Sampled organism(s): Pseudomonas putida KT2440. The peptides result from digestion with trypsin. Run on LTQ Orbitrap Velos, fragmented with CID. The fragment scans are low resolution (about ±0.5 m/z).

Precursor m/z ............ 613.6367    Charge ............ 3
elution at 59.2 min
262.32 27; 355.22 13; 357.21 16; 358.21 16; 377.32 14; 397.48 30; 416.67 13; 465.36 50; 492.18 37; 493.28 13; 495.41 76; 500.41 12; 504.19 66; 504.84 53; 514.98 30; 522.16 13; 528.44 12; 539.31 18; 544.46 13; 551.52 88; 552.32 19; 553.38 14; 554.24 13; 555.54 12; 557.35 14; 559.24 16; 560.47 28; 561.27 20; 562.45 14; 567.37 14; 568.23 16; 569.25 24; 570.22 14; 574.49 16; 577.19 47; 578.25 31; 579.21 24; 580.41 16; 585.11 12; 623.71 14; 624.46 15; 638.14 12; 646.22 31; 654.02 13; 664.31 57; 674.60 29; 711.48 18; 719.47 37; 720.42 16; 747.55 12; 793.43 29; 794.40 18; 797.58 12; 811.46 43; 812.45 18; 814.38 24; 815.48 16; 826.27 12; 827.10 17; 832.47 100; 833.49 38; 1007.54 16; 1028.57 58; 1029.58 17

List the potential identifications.
VGDQFTALPVFATDDSR 0.90

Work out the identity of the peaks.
[(262.32, "y2"), (377.32, "y3"), (416.67, "b8++"), (465.36, "b9++"), (492.18, "y4"), (493.28, "y4 iso1"), (504.19, "y9++"), (514.98, "b10++"), (664.31, "y6"), (674.60, "b13++"), (719.47, "b7"), (793.43, "y7-H2O"), (794.40, "y7-H2O iso1"), (811.46, "y7"), (812.45, "y7 iso1"), (832.47, "b8"), (833.49, "b8 iso1"), (1007.54, "y9"), (1028.57, "b10"), (1029.58, "b10 iso1")]

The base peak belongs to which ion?
Peak at m/z 832.47, assigned b8: the first 8 residues (VGDQFTAL), charge 1+.